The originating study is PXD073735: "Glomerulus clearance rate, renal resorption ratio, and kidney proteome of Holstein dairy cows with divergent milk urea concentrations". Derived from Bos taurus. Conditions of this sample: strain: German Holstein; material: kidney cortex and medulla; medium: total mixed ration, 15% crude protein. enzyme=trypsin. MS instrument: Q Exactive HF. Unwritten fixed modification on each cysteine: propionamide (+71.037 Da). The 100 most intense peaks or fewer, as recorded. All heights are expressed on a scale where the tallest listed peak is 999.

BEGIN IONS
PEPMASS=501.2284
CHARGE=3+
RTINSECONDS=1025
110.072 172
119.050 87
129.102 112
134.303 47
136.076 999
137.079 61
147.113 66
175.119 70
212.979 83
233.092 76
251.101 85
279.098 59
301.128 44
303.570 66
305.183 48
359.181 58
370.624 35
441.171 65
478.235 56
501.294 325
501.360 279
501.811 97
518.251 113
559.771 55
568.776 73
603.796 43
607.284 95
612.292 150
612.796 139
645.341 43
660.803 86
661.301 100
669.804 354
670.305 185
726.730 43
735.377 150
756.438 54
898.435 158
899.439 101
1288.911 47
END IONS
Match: YDSTHYKETW(ox)R
Conf.: moderate, 75%
Also possible: none of these (very weak, 25%)
Neutral mass: 1500.663 Da
Fragment matches: 110.072 imm H, 136.076 imm Y, 137.079 imm Y isotope, 175.119 y1, 251.101 a2, 279.098 b2, 301.128 int HY, 359.181 y5-H2O^2+, 441.171 int DSTH, 478.235 y3, 518.251 y7^2+, 559.771 y8-H2O^2+, 568.776 y8^2+, 607.284 y4, 612.292 y9^2+, 612.796 y9^2+ isotope, 660.803 y10-H2O^2+, 661.301 y10-NH3^2+, 669.804 y10^2+, 670.305 y10^2+ isotope, 735.377 y5, 898.435 y6, 899.439 y6 isotope